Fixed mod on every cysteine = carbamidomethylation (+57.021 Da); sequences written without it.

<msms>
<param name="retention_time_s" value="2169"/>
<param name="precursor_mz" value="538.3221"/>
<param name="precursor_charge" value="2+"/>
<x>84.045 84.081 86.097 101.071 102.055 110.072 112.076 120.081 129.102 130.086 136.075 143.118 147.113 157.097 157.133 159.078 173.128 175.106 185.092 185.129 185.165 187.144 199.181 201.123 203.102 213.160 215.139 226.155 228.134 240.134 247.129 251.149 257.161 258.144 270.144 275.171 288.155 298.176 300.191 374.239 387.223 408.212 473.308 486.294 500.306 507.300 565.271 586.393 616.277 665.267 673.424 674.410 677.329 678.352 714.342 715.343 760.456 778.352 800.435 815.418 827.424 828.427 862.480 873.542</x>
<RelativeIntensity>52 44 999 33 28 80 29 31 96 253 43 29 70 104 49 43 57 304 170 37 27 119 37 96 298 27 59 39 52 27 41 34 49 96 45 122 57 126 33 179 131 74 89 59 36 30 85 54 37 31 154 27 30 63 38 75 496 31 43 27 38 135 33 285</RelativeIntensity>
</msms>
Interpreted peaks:
y1 +K: 147.113
y2 +Q: 275.171
y3 +V: 374.239
y4 +V: 473.308
y5 +L: 586.393
y6 +S: 673.424
y7 +S: 760.456
y8 +I: 873.542
b2 +TT: 203.102
y1-H2O: 129.102
y1-NH3: 130.086
y2-H2O: 257.161
y2-NH3: 258.144
b2-H2O: 185.092
b3-H2O: 298.176
a2: 175.106
int. IS-CO: 173.128
int. LV-CO: 185.165
int. TI-CO: 187.144
int. IS: 201.123
int. LV: 213.160
int. TI: 215.139
int. VQ: 228.134
int. ISS-H2O: 270.144
int. ISS: 288.155
int. SLV: 300.191
int. SSLV: 387.223
Imm-Q-NH3: 84.045
Imm-K-NH3: 84.081
Imm-L/I: 86.097
Imm-Q: 101.071
Best candidate: TTISSLVVQK - very high
PTMs: none
Precursor error: +1.1 ppm
Bond coverage: 8 of 9
From protein: Asp23/Gls24 family envelope stress response protein (RAM_13595, A0A9R0NV24)
Residues: 24-33
Observed mass: 1074.630 Da
Residues whose order the peaks leave open: none

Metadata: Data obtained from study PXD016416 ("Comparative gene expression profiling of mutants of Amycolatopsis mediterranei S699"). Organism of origin: Amycolatopsis mediterranei S699. Conditions of this sample: material: cells. The digesting enzyme was trypsin. Tandem mass spectra were obtained on Q Exactive.